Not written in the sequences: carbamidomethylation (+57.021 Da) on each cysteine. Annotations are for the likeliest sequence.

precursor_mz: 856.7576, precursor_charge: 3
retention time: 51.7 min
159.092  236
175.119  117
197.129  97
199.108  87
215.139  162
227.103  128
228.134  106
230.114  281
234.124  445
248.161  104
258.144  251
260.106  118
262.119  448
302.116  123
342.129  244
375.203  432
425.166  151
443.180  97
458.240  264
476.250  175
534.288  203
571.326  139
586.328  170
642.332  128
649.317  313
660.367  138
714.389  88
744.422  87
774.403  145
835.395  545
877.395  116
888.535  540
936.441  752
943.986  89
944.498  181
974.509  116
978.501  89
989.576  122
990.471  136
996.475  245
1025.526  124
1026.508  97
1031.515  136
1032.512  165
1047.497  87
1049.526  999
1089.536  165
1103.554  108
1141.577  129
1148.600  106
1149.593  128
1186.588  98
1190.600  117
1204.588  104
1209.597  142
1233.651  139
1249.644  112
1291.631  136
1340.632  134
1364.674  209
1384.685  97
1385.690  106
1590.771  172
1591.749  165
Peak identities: y(2) +TK at 248.161, y(5) +NTA at 534.288, y(6) +D at 649.317, y(7) +W at 835.395, y(8) +T at 936.441, y(9) +L at 1049.526, y(10) +V at 1148.600, y(11) +T at 1249.644, y(12) +D at 1364.674, y(14) +PE at 1590.771, y(18)^2 at 990.471, b(2) +NF at 262.119, b(3) +I at 375.203, b(4) +T at 476.250, b(6) +LA at 660.367, b(9) +GFN at 978.501, y(9)-H2O at 1031.515, b(4)-H2O at 458.240, b(5)-H2O at 571.326, b(11)-H2O at 1186.588, a(2) at 234.124, int IT-H2O at 197.129, int PE-CO at 199.108, int IT at 215.139, int PE at 227.103, int WD at 302.116, int PED at 342.129, int PEDT at 443.180, immonium W at 159.092, y(9)-H2O M+1 at 1032.512
Putative peptide: NFITLAGFNPEDTVLTWDNTATK (99%)
Modifications: none
Molecular formula: C116H174N28O38
Mass error: -1.3 ppm
Source protein: Pectinesterase (LOC107819106, A0A1S4CI50)
Position in protein: 55-77
Observed mass: 2567.251 Da
Order taken from the database: N1-F2, G7-N9, P10-E11, N19-A21, T22-K23

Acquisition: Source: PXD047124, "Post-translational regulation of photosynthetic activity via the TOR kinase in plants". Sample source (organism): Nicotiana benthamiana. Sample details: material: leaf; treatment: vehicle (DMSO). The digestion used trypsin. Spectra were acquired by HCD fragmentation; the instrument was Q Exactive.